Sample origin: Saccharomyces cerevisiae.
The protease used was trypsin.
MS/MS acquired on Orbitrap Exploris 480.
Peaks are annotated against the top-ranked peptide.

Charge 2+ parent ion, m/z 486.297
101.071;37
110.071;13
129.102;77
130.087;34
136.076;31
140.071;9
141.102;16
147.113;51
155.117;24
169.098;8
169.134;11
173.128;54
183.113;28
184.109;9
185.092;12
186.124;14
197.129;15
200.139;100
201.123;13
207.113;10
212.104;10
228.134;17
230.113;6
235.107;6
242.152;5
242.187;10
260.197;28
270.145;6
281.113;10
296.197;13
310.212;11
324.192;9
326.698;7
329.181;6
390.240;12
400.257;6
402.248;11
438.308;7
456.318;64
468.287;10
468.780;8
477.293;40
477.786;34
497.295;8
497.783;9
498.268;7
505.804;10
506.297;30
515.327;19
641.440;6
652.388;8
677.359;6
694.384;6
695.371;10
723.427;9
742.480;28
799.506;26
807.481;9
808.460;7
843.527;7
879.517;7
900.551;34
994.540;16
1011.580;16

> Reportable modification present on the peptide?
None.

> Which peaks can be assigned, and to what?
129.102,y1-H2O
456.318,y4
147.113,y1
477.293,precursor-H2O++
101.071,a1
130.087,y1-NH3
477.786,precursor-NH3++
742.480,y7
260.197,y2
310.212,internal PVL
242.187,y2-H2O
212.104,b2-H2O
695.371,b7-NH3
808.460,b8-NH3
498.268,b5-H2O
438.308,y4-H2O
843.527,y8
230.113,b2
694.384,b7-H2O

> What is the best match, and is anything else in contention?
QTGTKPVLK
Assignment confidence: near certain

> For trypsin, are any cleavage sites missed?
Missed cleavages: none.